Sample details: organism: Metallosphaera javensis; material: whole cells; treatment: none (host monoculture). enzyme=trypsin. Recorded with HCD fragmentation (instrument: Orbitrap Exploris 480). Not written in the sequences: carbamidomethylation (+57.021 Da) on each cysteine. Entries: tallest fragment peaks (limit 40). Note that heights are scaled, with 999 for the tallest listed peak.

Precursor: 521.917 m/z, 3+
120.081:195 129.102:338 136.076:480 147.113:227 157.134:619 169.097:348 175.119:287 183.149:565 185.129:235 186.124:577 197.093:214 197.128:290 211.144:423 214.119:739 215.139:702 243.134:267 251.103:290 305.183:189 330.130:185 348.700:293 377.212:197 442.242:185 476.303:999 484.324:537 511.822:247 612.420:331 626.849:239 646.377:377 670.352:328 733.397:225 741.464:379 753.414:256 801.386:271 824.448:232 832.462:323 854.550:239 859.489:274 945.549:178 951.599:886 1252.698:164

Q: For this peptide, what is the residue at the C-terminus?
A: Lysine (K)

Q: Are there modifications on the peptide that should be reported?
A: Nope.

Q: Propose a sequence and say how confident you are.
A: EILEDYMDIHSAK
Certainty: very strong, 99%

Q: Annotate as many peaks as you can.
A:
215.139 → a2
136.076 → imm. Y
129.102 → y1-H2O
670.352 → y6
801.386 → y7
243.134 → b2
147.113 → y1
305.183 → y3
442.242 → y4

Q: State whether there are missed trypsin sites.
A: No.

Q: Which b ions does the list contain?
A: b2.

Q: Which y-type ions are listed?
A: y1, y3, y4, y6 and y7.

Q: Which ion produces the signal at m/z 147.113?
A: What appears at m/z 147.113 is y1, namely the last residue (K), charge 1+.